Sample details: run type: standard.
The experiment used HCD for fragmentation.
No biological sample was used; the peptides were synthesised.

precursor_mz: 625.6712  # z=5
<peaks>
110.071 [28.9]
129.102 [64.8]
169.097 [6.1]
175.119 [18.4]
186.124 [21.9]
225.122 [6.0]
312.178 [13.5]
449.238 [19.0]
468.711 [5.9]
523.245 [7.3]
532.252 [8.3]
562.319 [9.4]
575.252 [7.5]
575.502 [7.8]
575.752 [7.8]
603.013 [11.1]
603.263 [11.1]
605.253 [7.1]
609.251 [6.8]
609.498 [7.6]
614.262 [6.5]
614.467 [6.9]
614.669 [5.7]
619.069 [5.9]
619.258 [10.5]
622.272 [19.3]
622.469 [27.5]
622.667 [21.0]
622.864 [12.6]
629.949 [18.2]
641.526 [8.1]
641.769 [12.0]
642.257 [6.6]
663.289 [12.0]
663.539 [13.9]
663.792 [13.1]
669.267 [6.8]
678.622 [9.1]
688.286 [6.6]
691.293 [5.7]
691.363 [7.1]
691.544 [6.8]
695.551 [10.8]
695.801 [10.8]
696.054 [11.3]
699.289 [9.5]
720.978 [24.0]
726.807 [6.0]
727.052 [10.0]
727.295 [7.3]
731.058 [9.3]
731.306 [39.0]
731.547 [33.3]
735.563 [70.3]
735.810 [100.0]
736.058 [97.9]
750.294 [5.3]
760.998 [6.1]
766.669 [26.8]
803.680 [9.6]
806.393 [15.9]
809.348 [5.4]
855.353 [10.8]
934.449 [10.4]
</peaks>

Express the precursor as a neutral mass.
The expression (m/z − 1.00728) × 5 evaluates to 3123.320 Da.

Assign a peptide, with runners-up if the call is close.
GKC[+57.0215]ESHQHGSEEREEGSHEQDELHHR, probability 0.99

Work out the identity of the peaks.
immonium H at 110.071; b2-17 at 169.097; y1 at 175.119; b2 at 186.124; y3^2+ at 225.122; y2 at 312.178; y3 at 449.238; y8-18^2+ at 523.245; y8^2+ at 532.252; y4 at 562.319; b11^2+ at 619.258; p-17^5+ at 622.272; p-17^5+ 13C at 622.469; p-17^5+ 13C2 at 622.667; p-17^5+ 13C3 at 622.864; y15^3+ at 629.949; y5 at 691.363; b6 at 699.289; y18^3+ at 720.978; y19^3+ at 766.669; y6 at 806.393; y20^3+ at 809.348; y7 at 934.449

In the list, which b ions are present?
b2, b6 and b11.

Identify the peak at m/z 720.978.
The ion y18^3+ gives the peak at m/z 720.978; it corresponds to the last 18 residues (GSEEREEGSHEQDELHHR), charge 3+.